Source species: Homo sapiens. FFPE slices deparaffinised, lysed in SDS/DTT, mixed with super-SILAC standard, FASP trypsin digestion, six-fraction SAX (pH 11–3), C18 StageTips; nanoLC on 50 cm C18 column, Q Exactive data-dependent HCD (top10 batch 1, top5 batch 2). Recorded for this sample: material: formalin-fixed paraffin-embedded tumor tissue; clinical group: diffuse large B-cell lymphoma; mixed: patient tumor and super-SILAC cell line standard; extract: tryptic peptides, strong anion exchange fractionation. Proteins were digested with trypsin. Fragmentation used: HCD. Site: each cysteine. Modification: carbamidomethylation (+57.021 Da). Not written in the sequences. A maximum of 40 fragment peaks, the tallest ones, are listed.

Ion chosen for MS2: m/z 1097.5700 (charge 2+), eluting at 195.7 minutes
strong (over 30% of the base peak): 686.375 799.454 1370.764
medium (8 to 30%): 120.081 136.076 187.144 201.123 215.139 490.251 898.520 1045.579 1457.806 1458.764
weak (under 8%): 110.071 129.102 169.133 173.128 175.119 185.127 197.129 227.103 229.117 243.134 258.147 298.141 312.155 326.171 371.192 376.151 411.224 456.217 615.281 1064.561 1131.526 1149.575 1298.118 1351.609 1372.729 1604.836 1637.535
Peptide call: TISSNSFSPEVFVLPVDVEK
Confidence: fairly confident, 90%
Precursor error: +2.2 ppm | Cleavages seen: 9 of 19 | Protein match: Protein associated with UVRAG as autophagy enhancer (RUBCNL, Q9H714) | Position in protein: 187-206 | Organism: Homo sapiens | Observed mass: 2193.125 Da | Stretches of unproven order: T1-I2, S3-S6, P9-V11, P15-V16, D17-K20
Fragment matches:
| m/z | ion |
|---|---|
| 120.081 | immonium F |
| 129.102 | y1-H2O |
| 173.128 | internal-IS-CO |
| 187.144 | a2 |
| 197.129 | b2-H2O |
| 201.123 | internal-IS |
| 215.139 | b2 |
| 227.103 | internal-PE |
| 229.117 | internal-EV |
| 258.147 | y2-H2O |
| 312.155 | internal-PVD |
| 326.171 | internal-PEV |
| 371.192 | b4-H2O |
| 411.224 | internal-PVDV |
| 490.251 | y4 |
| 686.375 | y6 |
| 799.454 | y7 |
| 898.520 | y8 |
| 1045.579 | y9 |
| 1131.526 | b11-H2O |
| 1370.764 | y12 |
| 1457.806 | y13 |
| 1604.836 | y14 |